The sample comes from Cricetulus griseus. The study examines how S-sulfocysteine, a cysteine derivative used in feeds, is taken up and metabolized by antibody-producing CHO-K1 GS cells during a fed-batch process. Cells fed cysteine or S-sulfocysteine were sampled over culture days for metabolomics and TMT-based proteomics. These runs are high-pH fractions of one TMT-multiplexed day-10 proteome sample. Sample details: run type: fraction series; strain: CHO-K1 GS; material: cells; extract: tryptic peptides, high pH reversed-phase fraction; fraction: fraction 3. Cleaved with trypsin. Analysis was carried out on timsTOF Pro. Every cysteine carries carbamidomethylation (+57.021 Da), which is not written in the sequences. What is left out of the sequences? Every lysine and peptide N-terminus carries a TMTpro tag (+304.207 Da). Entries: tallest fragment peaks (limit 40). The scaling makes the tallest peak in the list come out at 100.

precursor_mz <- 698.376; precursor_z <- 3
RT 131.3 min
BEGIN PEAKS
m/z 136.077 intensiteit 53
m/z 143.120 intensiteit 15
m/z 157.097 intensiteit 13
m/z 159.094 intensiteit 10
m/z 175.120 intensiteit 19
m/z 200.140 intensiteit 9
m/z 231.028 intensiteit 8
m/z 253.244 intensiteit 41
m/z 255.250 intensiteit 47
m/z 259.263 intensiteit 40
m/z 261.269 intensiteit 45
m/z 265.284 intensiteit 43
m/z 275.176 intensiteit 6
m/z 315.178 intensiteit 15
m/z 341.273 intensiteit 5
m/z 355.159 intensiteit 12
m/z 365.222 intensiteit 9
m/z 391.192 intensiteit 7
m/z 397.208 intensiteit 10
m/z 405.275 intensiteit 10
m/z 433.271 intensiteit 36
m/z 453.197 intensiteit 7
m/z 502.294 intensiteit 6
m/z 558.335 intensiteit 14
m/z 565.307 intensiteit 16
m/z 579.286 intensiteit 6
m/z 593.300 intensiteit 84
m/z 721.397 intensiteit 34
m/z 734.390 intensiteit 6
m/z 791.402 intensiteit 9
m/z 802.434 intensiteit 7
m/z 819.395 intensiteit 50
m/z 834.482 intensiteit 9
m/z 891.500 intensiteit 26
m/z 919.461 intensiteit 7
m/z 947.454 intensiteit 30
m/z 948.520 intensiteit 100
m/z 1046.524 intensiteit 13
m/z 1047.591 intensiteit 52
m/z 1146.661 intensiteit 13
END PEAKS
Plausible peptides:
  QCPEQVVGGIYGVLNR - confident, 99%
PTMs: only the fixed ones
Calculated monoisotopic mass: 2092.1060 Da
Intensity explained: 64%
Bonds covered: 11 of 15
Measured neutral mass: 2092.106 Da
Order taken from the database: P3-E4, G12-N15
Assigned peaks: 175.120 [y1 +R]; 558.335 [y5]; 721.397 [y6 +Y]; 834.482 [y7 +I]; 891.500 [y8 +G]; 948.520 [y9 +G]; 1047.591 [y10 +V]; 1146.661 [y11 +V]; 433.271 [b1 +Q]; 593.300 [b2 +C]; 819.395 [b4 +PE]; 947.454 [b5 +Q]; 1046.524 [b6 +V]; 405.275 [a1]; 565.307 [a2]; 791.402 [a4]; 919.461 [a5]; 157.097 [internal-VG]; 355.159 [internal-PEQ]; 136.077 [Imm-Y]